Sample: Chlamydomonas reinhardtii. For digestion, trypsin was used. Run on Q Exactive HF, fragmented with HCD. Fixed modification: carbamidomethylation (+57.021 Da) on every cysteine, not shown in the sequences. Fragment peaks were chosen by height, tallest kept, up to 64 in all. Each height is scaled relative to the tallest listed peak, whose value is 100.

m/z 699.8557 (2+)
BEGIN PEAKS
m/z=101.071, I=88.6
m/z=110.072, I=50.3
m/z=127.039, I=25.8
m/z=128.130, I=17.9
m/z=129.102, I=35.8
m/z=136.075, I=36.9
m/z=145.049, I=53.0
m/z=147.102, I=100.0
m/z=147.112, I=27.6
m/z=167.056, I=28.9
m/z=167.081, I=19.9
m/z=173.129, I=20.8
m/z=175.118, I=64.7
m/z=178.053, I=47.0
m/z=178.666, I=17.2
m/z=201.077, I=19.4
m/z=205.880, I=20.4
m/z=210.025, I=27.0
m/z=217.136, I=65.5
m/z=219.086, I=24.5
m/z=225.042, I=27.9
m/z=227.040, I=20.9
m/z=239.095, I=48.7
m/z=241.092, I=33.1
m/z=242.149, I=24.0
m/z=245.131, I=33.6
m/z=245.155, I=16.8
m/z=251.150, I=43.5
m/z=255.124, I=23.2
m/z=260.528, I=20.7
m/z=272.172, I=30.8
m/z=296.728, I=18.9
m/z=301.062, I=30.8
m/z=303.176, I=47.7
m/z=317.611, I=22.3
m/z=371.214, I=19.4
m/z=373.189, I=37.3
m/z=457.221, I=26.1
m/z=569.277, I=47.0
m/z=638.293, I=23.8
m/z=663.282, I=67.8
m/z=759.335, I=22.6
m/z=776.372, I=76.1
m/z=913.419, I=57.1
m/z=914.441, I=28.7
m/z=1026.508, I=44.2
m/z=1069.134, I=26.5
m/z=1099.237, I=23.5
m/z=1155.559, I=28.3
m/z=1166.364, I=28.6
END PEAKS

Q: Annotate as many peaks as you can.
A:
y1: 175.118
y2: 303.176
y5: 663.282
y6: 776.372
y7: 913.419
y7²⁺: 457.221
y8: 1026.508
b2: 245.131
b3: 373.189
y6-NH3: 759.335
y9-NH3²⁺: 569.277
a2: 217.136
immonium Q: 101.071
immonium H: 110.072

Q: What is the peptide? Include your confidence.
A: MLQLHLACEQR
Certainty: 99%
Next best: none found

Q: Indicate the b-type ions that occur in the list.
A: b2 and b3.

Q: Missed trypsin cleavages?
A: There are none.

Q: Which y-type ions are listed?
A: y1, y2, y5, y6, y7 and y8.

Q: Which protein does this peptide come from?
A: Cytoplasmic dynein 2 heavy chain 1 (DHC1B, Q9SMH5), residues 2017 to 2027 (shared; other genes: 1).